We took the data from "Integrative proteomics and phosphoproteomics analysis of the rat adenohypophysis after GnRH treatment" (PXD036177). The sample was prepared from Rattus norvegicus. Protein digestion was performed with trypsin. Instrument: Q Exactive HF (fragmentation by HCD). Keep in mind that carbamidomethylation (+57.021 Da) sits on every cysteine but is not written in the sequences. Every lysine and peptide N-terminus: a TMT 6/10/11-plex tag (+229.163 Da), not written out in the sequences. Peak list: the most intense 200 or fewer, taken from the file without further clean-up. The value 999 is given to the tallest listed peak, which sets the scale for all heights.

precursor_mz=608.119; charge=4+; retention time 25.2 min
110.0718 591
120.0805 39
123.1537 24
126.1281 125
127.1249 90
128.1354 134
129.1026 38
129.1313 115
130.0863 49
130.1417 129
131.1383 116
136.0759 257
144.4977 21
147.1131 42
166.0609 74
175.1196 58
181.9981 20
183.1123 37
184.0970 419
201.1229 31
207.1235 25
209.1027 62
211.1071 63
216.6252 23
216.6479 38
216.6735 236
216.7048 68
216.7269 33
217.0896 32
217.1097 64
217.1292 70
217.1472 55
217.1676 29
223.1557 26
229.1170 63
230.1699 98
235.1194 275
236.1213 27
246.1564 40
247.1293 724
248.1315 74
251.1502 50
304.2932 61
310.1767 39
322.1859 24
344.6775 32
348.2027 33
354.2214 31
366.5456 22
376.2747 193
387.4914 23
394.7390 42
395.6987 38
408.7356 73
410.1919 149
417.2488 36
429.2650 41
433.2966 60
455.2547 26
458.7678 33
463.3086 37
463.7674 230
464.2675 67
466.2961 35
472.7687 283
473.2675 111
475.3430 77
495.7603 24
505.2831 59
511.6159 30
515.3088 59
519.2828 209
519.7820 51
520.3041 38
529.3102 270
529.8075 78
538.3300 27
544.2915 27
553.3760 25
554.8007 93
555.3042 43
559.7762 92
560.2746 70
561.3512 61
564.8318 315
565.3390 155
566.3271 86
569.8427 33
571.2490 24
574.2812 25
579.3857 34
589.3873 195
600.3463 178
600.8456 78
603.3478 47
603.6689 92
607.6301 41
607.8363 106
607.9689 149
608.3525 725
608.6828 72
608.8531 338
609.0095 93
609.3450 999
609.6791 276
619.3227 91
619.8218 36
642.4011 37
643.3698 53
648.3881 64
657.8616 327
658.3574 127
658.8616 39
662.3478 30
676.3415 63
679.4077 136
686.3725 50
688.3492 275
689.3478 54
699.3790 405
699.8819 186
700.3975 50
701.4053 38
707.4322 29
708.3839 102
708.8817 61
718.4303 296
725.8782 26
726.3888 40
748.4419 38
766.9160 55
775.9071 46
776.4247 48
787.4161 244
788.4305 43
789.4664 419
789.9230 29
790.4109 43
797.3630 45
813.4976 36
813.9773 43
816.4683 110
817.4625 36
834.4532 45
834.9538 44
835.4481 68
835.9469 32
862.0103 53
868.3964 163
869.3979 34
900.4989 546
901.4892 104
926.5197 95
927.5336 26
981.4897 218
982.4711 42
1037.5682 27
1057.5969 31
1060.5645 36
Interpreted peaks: y1 (376.2747); y2 (463.3086); y5 (748.4419); y11^2 (813.4976); y12^2 (862.0103); b2 (466.2961); b3 (579.3857); b4 (707.4322); b4^2 (354.2214); b11^3 (561.3512); y2-18^2 (223.1557); immonium H (110.0718); cleaved tag (230.1699); reporter ion (126.1281); reporter ion (127.1249); reporter ion (128.1354); reporter ion (129.1313); reporter ion (130.1417); reporter ion (131.1383)
ID: HVLQPPPKPTQPTSSK
Conf.: highly likely
Molecular formula: C102[13C]12H188N25[15N]3O29 | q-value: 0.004 | Species: Rattus norvegicus